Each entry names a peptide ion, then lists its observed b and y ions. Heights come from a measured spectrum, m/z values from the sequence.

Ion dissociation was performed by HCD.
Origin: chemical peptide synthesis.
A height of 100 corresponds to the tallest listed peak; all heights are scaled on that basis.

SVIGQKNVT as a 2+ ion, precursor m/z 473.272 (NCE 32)
120.0655 50 <y1>
187.1077 100 <b2>
219.1339 7 <y2>
300.1918 8 <b3>
333.1768 2 <y3>
357.2133 5 <b4>
364.2085 2 <b7^2+>
380.2216 7 <y7^2+>
413.7427 1 <b8^2+>
461.2718 29 <y4>
485.2718 6 <b5>
589.3304 8 <y5>
613.3668 12 <b6>
646.3519 57 <y6>
727.4097 45 <b7>
759.4359 38 <y7>
826.4781 10 <b8>

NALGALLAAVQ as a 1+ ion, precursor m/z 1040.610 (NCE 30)
147.0764 19 <y1>
186.0873 11 <b2>
246.1448 17 <y2>
299.1714 36 <b3>
317.1819 7 <y3>
356.1928 27 <b4>
388.2191 8 <y4>
427.2299 100 <b5>
501.3031 10 <y5>
540.3140 94 <b6>
614.3872 5 <y6>
653.3981 42 <b7>
724.4352 52 <b8>
795.4723 41 <b9>
894.5407 7 <b10>

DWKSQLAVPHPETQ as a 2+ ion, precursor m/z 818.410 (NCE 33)
147.0764 15 <y1>
248.1241 42 <y2>
302.1135 18 <b2>
377.1667 2 <y3>
430.2085 6 <b3>
474.2195 100 <y4>
517.2405 12 <b4>
560.2933 1 <y10^2+>
581.8038 1 <b10^2+>
611.2784 9 <y5>
630.3302 1 <b11^2+>
645.2991 5 <b5>
667.8568 2 <y12^2+>
708.3311 55 <y6>
758.3832 4 <b6>
807.3995 9 <y7>
829.4203 4 <b7>
878.4366 8 <y8>
928.4887 4 <b8>
991.5208 4 <y9>
1025.5415 1 <b9>
1119.5793 1 <y10>
1162.6003 2 <b10>
1206.6113 8 <y11>

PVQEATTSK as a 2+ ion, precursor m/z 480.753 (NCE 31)
147.1128 22 <y1>
197.1284 31 <b2>
636.3199 42 <y6>
764.3785 100 <y7>
863.4469 39 <y8>